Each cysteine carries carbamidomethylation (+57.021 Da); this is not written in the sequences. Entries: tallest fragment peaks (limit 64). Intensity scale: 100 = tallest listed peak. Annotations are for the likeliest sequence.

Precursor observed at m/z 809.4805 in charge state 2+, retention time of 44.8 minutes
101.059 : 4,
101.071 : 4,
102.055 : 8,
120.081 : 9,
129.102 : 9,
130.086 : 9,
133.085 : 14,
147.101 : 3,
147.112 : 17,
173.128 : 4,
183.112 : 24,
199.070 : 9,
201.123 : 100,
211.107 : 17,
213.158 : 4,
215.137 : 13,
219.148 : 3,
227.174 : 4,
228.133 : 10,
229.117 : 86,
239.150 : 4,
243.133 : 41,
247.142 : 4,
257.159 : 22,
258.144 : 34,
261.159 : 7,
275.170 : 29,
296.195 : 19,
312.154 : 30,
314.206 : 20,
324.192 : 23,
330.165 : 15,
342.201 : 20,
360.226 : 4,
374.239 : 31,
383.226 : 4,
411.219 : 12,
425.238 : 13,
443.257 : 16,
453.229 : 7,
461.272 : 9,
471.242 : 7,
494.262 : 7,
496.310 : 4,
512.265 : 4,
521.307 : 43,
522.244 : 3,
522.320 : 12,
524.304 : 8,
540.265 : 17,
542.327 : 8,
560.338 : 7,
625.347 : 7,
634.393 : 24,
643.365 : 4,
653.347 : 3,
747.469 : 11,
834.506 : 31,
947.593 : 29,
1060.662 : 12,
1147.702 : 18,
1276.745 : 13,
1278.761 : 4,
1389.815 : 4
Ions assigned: immonium Q = 101.071, a1 = 102.055, immonium F = 120.081, y1-H2O = 129.102, y1-NH3 = 130.086, y1 = 147.112, a2 = 201.123, b2-H2O = 211.107, int VI = 213.158, int IE-CO = 215.137, int FV-CO = 219.148, int LL = 227.174, int VQ = 228.133, b2 = 229.117, int IE = 243.133, int FV = 247.142, y2-H2O = 257.159, y2-NH3 = 258.144, int LF = 261.159, y2 = 275.170, int IES-H2O = 312.154, a3 = 314.206, b3-H2O = 324.192, int IES = 330.165, b3 = 342.201, int LFV = 360.226, y3 = 374.239, b4-H2O = 453.229, int SLLF = 461.272, b4 = 471.242, y4 = 521.307, y9-NH3 2+ = 522.320, b5-H2O = 540.265, y5 = 634.393, b6-H2O = 653.347, y6 = 747.469, y7 = 834.506, y8 = 947.593, y9 = 1060.662, y10 = 1147.702, y11 = 1276.745, y12 = 1389.815
Putative peptide: EVIESLLSLLFVQK (90%)
Error: +4.7 ppm
Share of listed intensity explained: 82%
Measured neutral mass: 1616.946 Da
Residues the ladder does not order: E1-V2

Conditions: organism=Homo sapiens. The peptide ions were fragmented by HCD.